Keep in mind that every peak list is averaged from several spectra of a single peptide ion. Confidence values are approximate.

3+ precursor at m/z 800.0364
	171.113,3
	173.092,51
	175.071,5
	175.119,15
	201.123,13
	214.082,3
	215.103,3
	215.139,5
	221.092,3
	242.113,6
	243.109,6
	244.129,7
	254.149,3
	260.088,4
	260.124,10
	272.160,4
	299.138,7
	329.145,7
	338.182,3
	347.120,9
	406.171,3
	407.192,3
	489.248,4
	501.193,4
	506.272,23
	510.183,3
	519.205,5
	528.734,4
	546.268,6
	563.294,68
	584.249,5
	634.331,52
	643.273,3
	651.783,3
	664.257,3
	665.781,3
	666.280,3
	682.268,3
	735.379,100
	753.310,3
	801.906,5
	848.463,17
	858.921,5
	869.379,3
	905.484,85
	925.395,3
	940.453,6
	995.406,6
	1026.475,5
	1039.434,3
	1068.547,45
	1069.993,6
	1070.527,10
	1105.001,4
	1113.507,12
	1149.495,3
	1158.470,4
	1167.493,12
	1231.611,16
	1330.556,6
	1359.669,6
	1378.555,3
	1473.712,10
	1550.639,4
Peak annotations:
175.12 y1
338.18 y2
506.27 y4
563.29 y5
634.33 y6
735.38 y7
848.46 y8
905.48 y9
1068.55 y10
1231.61 y11
1359.67 y12
1473.71 y13
858.92 y15(2+)
940.45 y16(2+)
1026.48 y18(2+)
1069.99 y19(2+)
1113.51 y20(2+)
173.09 b2
260.12 b3
519.21 b6
682.27 b7
925.40 b9
1039.43 b10
1167.49 b11
584.25 b11(2+)
1330.56 b12
665.78 b12(2+)
1550.64 b14
489.25 y4-17
546.27 y5-17
1105.00 y20-17(2+)
242.11 b3-18
329.15 b4-18
501.19 b6-18
664.26 b7-18
171.11 int(GI)
175.07 int(SS)
215.14 int(IT)
221.09 int(YG)
243.11 int(NQ)
244.13 int(N[Deamidated]K)
254.15 int(GIT-18)
260.09 int(SGD)
272.16 int(GIT)
347.12 int(SSGD)
406.17 int(NQY)
407.19 int(YN[Deamidated]K)
666.28 b12(2+) isotope
Top candidate: TASSGDYN[Deamidated]KNQYYGITAGPAYR 75%; else TASSGDYNKN[Deamidated]QYYGITAGPAYR 20%
From protein: Outer membrane protein X (ompX, P0A917)
Residues: 74-95

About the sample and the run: The specimen is from Escherichia coli. The experiment used HCD for fragmentation.